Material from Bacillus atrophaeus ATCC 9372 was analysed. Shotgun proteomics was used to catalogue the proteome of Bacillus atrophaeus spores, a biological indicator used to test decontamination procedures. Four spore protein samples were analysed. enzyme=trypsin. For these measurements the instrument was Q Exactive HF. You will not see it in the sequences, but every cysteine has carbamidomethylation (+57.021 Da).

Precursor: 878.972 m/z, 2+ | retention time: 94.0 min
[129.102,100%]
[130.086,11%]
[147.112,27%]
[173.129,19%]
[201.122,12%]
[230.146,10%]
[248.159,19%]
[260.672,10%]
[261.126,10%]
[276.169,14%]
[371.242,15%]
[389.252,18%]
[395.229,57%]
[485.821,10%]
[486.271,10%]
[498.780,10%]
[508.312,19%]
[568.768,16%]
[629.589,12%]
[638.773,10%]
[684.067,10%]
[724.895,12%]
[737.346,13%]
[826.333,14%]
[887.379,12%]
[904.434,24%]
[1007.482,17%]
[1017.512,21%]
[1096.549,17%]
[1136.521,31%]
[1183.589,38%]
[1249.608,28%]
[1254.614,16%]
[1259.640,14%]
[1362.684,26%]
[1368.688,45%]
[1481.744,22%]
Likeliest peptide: KFINASSMQEIIFTK
Posterior probability: 99%
Modifications: none
Calculated mass: 1755.9229 Da
Explained intensity: 72%
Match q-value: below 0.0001
Protein's organism: Bacillus atrophaeus
Neutral mass: 1755.929 Da
Assigned peaks: y(1)-H2O 129.102, y(1)-NH3 130.086, y(1) 147.112, y(2)-H2O 230.146, y(2) 248.159, b(2) 276.169, b(3)-H2O 371.242, b(3) 389.252, y(3) 395.229, b(4)-NH3 486.271, y(4) 508.312, b(10)(2+) 568.768, b(9) 1007.482, y(9) 1096.549, b(10) 1136.521, y(10) 1183.589, b(11) 1249.608, y(11) 1254.614, b(12) 1362.684, y(12) 1368.688, y(13) 1481.744